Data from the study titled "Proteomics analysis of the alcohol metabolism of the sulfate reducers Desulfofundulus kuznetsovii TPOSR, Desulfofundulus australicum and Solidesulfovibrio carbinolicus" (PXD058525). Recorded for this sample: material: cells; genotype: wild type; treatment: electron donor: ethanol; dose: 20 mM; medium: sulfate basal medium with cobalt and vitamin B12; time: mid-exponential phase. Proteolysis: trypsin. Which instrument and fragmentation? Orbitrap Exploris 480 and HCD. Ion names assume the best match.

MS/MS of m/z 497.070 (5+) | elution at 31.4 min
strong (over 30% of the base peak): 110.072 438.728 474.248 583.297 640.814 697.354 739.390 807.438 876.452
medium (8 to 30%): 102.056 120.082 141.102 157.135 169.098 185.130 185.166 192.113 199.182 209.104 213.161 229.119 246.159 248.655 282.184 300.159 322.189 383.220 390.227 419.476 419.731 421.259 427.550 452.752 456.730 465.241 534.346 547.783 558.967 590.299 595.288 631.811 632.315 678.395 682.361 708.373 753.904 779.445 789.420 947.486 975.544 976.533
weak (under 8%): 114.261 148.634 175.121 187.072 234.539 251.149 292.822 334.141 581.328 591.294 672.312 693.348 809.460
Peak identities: 175.121 -> y1 +R | 246.159 -> y2 +A | 383.220 -> y3 +H | 192.113 -> y3++ | 248.655 -> y4++ +I | 682.361 -> y6 +AD | 739.390 -> y7 +G | 876.452 -> y8 +H | 438.728 -> y8++ | 292.822 -> y8+++ | 947.486 -> y9 +A | 474.248 -> y9++ | 547.783 -> y10++ +F | 583.297 -> y11++ +A | 640.814 -> y12++ +D | 427.550 -> y12+++ | 697.354 -> y13++ +L | 465.241 -> y13+++ | 753.904 -> y14++ +L | 789.420 -> y15++ +A | 558.967 -> y16+++ +P | 213.161 -> b2 +VL | 421.259 -> b4 +AH | 534.346 -> b5 +L | 678.395 -> b7 +SG | 807.438 -> b8 +E | 452.752 -> b9++ +P | 975.544 -> b10 +A | 631.811 -> y12-H2O++ | 185.166 -> a2 | 779.445 -> a8 | 141.102 -> internal PA-CO | 157.135 -> internal LA-CO | 169.098 -> internal PA | 185.130 -> internal LA | 187.072 -> internal GE | 209.104 -> internal AH | 229.119 -> internal LD | 282.184 -> internal PAL | 300.159 -> internal LDA | 322.189 -> internal LAH | 334.141 -> internal DAF | 102.056 -> E immonium | 110.072 -> H immonium | 120.082 -> F immonium | 632.315 -> y12-H2O++ 13C
Plausible peptides: {"VLAHLSGEPALLDAFAHGADIHAR": "near certain, 99%"}
Modifications: none | Formula: C111H173N33O32 | Calculated monoisotopic mass: 2480.2924 Da | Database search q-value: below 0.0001 | From protein: DNA polymerase I (polA, A0A4P6HPB9) | Residues: 673-696 | Neutral mass: 2480.314 Da | Order not fixed by the main ion series: V1-L2, A3-H4, S6-G7, A19-D20